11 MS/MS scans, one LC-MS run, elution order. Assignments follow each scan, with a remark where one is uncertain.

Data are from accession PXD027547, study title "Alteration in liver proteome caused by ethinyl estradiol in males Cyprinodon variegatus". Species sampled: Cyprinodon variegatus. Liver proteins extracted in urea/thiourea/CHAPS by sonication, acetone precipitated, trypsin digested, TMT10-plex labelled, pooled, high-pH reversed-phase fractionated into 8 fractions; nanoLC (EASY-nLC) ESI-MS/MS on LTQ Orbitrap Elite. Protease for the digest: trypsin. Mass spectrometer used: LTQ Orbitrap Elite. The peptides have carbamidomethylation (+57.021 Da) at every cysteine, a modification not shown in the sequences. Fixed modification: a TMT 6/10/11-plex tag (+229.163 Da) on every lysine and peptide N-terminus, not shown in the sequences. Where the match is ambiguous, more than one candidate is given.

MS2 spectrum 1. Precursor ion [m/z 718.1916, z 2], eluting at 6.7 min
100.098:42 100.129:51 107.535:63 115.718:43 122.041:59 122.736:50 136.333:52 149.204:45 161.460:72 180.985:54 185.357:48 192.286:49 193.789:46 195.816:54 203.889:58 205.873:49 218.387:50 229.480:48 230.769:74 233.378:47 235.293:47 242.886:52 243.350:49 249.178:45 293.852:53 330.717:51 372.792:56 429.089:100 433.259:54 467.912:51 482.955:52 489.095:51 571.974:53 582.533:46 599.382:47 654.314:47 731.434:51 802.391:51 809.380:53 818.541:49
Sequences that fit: not identified

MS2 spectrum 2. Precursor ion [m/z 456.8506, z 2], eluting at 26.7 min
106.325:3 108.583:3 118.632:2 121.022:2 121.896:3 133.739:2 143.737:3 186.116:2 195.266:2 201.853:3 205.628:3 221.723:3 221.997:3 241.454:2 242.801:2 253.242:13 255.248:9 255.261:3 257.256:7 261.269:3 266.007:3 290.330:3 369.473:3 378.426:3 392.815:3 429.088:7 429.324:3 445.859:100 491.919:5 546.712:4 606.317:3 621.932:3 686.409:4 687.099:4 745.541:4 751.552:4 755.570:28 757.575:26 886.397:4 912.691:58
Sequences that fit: not identified

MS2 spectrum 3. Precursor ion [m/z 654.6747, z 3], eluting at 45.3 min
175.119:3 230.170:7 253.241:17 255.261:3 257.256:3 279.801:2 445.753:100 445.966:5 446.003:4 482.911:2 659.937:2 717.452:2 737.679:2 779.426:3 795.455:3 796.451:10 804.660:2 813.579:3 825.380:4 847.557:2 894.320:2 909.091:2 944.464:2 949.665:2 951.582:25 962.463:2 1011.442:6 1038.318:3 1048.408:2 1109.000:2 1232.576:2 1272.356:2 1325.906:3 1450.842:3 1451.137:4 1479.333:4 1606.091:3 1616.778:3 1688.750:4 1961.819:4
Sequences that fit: {"YSETDADPHNAKR": "low"}
Peaks accounted for:
y1: 175.119
whole tag: 230.170
y4: 717.452
b5: 825.380
y6: 951.582
b7: 1011.442

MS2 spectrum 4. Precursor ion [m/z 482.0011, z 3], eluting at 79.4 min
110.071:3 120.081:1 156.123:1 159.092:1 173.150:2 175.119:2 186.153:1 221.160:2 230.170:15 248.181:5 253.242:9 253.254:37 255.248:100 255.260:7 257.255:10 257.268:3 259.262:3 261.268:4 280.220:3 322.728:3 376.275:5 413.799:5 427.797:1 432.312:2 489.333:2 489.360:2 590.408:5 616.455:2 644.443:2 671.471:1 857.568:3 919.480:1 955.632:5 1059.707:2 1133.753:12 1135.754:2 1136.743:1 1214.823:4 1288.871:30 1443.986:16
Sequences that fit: {"KGLTPIK": "very low", "KGLTPLK": "very low", "KGLPTIK": "very low"}
Peaks accounted for under the best match:
whole tag: 230.170
b2++: 322.728
y1: 376.275
y2: 489.360
a2: 616.455
b2: 644.443
y6: 857.568
b5: 955.632
parent: 1443.986

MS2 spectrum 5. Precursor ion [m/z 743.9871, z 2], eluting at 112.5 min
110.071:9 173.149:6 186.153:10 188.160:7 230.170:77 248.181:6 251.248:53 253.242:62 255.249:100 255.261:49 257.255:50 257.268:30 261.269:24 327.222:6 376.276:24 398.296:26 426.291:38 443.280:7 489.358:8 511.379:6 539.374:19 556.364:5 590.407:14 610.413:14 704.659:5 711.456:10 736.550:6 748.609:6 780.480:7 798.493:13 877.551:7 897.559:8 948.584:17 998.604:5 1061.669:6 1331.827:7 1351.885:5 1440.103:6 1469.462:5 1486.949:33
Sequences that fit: {"PVIATSVTIK": "high"}
Calculated mass: 1485.9536 Da
Peaks accounted for:
whole tag: 230.170
b1: 327.222
y1: 376.276
a2: 398.296
b2: 426.291
y2: 489.358
a3: 511.379
b3: 539.374
y3: 590.407
b4: 610.413
b5: 711.456
b6-H2O: 780.480
b6: 798.493
y6: 877.551
b7: 897.559
y7: 948.584
b8: 998.604
y8: 1061.669
parent: 1486.949

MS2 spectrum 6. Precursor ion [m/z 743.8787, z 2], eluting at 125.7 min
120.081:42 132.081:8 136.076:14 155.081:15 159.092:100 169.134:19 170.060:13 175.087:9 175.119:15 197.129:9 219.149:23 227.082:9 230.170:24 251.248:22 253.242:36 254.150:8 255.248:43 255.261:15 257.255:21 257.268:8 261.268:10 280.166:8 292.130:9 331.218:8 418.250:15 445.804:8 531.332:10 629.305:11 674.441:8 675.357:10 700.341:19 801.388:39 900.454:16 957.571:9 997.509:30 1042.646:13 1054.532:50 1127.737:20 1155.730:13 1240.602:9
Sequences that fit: no peptide assigned

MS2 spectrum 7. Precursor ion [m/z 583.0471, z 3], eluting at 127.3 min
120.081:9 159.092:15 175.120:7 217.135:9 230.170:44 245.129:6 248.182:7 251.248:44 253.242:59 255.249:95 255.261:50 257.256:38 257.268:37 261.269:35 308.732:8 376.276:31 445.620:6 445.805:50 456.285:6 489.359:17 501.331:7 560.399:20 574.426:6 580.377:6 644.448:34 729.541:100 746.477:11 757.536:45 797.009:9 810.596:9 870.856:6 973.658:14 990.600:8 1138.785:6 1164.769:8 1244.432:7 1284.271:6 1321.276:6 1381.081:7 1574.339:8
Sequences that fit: {"KGIPFWAIK": "high"}
Calculated mass: 1746.1165 Da
Peaks accounted for:
imm. F: 120.081
imm. W: 159.092
whole tag: 230.170
y1: 376.276
y2: 489.359
b5++: 501.331
y3: 560.399
b2: 644.448
a3: 729.541
y4: 746.477
b3: 757.536
y6: 990.600

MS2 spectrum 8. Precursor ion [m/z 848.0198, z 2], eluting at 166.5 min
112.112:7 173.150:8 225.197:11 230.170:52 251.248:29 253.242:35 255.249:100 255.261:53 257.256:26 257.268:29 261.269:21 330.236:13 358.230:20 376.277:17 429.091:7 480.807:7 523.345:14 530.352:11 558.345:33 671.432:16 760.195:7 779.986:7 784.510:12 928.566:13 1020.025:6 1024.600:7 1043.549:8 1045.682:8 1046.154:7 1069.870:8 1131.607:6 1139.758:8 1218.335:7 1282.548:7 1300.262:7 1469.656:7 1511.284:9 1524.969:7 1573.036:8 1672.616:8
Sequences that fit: {"QSLLLSGMLFK": "high"}
Calculated mass: 1694.0206 Da | Protein's organism: Cyprinodon variegatus
Peaks accounted for:
whole tag: 230.170
a1: 330.236
b1: 358.230
y1: 376.277
y2: 523.345
a3: 530.352
b3: 558.345
b4: 671.432
b5: 784.510
b7: 928.566
y7: 1024.600

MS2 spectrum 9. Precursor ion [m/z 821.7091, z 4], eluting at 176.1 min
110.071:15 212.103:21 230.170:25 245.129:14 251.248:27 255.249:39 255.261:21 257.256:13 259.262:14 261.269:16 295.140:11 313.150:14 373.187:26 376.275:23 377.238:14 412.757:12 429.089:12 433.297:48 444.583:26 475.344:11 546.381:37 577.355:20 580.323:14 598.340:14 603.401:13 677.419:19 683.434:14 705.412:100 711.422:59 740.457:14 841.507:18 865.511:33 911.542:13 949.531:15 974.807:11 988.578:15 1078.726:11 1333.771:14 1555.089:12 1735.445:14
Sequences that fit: {"SPPSLISLAGGAPNPNTFPFQSASIQVK": "high"}
Calculated mass: 3282.8018 Da | Protein's organism: Cyprinodon variegatus
Peaks accounted for:
whole tag: 230.170
y1: 376.275
y2: 475.344
b4-H2O: 580.323
b4: 598.340
y3: 603.401
b5: 711.422
b7: 911.542
y10: 1333.771
Apparently also in the isolation window: FLSQPFQVAEVFTGHLGK, 3+, precursor 821.80. Ions: y2 433.297, y3 546.381, b3 577.355, b4 705.412, y5 740.457, y6 841.507, b6 949.531, y7 988.578

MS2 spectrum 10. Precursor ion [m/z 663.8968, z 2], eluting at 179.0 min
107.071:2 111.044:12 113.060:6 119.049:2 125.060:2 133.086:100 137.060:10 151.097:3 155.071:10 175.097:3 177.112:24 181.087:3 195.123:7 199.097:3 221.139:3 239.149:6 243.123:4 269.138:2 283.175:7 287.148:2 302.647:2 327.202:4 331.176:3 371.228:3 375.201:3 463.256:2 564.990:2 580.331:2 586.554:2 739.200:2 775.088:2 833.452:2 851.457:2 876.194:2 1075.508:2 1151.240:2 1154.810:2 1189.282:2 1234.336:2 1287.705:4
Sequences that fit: no peptide assigned

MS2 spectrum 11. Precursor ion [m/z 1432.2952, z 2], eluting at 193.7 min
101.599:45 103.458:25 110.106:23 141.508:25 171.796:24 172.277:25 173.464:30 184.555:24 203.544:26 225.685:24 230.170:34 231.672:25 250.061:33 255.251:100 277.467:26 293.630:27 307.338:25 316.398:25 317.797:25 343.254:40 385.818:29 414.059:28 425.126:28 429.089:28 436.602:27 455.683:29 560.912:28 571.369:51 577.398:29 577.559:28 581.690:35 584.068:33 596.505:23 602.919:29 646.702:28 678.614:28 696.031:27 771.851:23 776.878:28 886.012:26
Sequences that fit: no confident match